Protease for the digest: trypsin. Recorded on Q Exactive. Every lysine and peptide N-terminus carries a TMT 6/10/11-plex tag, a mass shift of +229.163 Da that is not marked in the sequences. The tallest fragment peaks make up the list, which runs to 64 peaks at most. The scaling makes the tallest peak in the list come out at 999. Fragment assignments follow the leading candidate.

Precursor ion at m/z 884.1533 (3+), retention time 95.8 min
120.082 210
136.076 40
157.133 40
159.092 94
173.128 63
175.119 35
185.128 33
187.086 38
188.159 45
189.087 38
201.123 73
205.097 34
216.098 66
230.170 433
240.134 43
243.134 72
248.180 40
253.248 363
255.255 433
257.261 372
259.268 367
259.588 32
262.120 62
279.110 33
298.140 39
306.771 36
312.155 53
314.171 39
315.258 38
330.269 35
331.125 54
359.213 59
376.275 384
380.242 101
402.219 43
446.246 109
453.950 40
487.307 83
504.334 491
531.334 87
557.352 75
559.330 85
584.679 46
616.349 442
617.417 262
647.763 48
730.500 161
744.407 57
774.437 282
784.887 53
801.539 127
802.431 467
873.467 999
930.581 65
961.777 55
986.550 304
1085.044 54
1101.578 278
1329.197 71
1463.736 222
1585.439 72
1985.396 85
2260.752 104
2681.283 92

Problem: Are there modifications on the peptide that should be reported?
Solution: No modification to report.

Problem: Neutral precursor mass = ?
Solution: Take the m/z, subtract 1.00728, multiply what remains by 3, and you get 2649.438 Da.

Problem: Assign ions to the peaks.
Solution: y1 +K 376.275, y2 +Q 504.334, y3 +I 617.417, y4 +L 730.500, y5 +A 801.539, y6 +E 930.581, b1 +E 359.213, b2 +S 446.246, b3 +L 559.330, b4 +G 616.349, b5 +W 802.431, b6 +A 873.467, b7 +I 986.550, b8 +D 1101.578, b11 +TNF 1463.736, y2-NH3 487.307, a3 531.334, a5 774.437, internal AI-CO 157.133, internal SL-CO 173.128, internal AI 185.128, internal SL 201.123, internal FG 205.097, internal TN 216.098, internal LE 243.134, internal NF 262.120, internal LEA 314.171, internal DTN 331.125, immonium F 120.082, immonium W 159.092, whole tag 230.170

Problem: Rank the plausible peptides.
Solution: ESLGWAIDTNFGSLEALIQK - almost certain

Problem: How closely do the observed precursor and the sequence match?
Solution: Since the calculated m/z is 884.1546, the error works out to -1.5 ppm.

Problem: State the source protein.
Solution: Superoxide dismutase [Mn], mitochondrial (SODA, P27084, Pisum sativum), residues 132 to 151 (not unique: other genes encoding it, 1).

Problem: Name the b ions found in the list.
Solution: b1, b2, b3, b4, b5, b6, b7, b8 and b11.

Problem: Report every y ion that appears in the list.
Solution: y1, y2, y3, y4, y5 and y6.